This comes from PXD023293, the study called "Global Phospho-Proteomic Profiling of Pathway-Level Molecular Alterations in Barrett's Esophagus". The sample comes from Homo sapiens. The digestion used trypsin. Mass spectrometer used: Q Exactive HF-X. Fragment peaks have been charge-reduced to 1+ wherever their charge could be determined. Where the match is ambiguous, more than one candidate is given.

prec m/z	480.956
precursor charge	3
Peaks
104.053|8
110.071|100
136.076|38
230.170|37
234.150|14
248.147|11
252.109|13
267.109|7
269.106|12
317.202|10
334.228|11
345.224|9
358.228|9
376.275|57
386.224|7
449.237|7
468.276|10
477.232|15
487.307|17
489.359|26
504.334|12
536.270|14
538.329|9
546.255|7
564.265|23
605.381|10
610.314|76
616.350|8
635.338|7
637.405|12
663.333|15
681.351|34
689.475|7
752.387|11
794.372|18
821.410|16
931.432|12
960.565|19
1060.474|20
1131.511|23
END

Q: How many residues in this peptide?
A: 9 residues in total.

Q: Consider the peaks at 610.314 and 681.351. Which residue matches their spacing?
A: The difference is 71.037, which corresponds to alanine (A), residue mass 71.037.

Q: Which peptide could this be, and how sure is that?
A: [+229.1629]-QHDAASLLK[+229.1629] [0.99]

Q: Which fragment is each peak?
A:
m/z 376.275: y1
m/z 489.359: y2
m/z 689.475: y4
m/z 358.228: b1
m/z 248.147: b2++
m/z 610.314: b3
m/z 681.351: b4
m/z 752.387: b5
m/z 821.410: b6-H2O
m/z 110.071: Imm-H
m/z 230.170: tag ion

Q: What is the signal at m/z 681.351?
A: Peak at m/z 681.351, assigned b4: the first 4 residues (QHDA), charge 1+.

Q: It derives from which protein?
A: Rho GTPase-activating protein 18 (ARHGAP18, Q8N392), residues 396 to 404.

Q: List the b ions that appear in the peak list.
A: b1, b2, b3, b4 and b5.

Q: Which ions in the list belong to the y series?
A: y1, y2 and y4.